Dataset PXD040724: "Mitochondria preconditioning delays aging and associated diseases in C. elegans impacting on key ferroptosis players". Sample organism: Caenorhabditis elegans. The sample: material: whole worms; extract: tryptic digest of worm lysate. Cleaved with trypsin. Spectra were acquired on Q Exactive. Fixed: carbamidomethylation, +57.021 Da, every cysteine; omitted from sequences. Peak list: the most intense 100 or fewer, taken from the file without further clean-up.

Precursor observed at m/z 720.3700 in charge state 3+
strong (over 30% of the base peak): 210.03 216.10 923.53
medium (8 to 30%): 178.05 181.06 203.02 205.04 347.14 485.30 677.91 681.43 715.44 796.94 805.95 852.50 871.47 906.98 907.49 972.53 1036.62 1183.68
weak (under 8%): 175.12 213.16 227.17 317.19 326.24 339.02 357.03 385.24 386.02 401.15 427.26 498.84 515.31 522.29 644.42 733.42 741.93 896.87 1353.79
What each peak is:
ion	m/z
y1 +R	175.12
y3 +AA	317.19
y6 +LTI	644.42
y7 +A	715.44
y8 +H	852.50
y9 +A	923.53
y10 +L	1036.62
y11 +F	1183.68
y13 +GL	1353.79
y15++ +EQ	805.95
y16++ +M	871.47
y17++ +A	906.98
b2 +SQ	216.10
b3 +M	347.14
y15-H2O++	796.94
b4-NH3	401.15
y17++ iso1	907.49
Proposed sequence: SQMAMEQGLFLAHALTIAAR
Probability correct: 90%
Chemical formula: C94H155N27O27S2; Share of listed intensity explained: 50%; Cleavages seen: 13 of 19; Order not shown by the fragments: S1-Q2, E6-Q7, G8-L9, L15-I17